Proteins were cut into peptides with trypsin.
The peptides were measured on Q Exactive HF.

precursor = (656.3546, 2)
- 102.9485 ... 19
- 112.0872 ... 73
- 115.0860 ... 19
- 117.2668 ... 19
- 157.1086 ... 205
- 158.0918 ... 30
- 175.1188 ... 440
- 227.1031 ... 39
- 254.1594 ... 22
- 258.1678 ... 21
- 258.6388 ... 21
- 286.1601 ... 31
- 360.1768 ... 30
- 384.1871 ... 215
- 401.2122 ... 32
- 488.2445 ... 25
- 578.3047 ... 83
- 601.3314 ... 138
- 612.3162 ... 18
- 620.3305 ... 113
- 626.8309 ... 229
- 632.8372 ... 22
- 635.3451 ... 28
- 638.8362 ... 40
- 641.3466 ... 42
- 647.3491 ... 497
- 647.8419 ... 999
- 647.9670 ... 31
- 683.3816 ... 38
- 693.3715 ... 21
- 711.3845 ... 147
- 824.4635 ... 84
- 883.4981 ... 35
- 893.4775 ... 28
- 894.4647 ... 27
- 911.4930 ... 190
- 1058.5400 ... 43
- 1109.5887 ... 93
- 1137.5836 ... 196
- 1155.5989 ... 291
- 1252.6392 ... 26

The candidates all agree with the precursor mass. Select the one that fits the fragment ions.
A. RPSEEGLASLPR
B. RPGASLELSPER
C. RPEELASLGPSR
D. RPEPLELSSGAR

The answer is B. b and y ions with a match: 6 for A, 12 for B, 6 for C and 6 for D.

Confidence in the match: 99%
Peak labels: 112.0872 -> imm(R-NH3) | 157.1086 -> y1-H2O | 158.0918 -> y1-NH3 | 175.1188 -> y1 | 227.1031 -> int(PE) | 254.1594 -> b2 | 384.1871 -> y3-NH3 | 401.2122 -> y3 | 488.2445 -> y4 | 578.3047 -> y11²⁺ | 601.3314 -> y5 | 647.3491 -> precursor-H2O²⁺ | 647.8419 -> precursor-NH3²⁺ | 683.3816 -> a7 | 693.3715 -> b7-H2O | 711.3845 -> b7 | 824.4635 -> b8 | 883.4981 -> a9 | 893.4775 -> b9-H2O | 894.4647 -> b9-NH3 | 911.4930 -> b9 | 1058.5400 -> y10 | 1109.5887 -> a11 | 1137.5836 -> b11 | 1155.5989 -> y11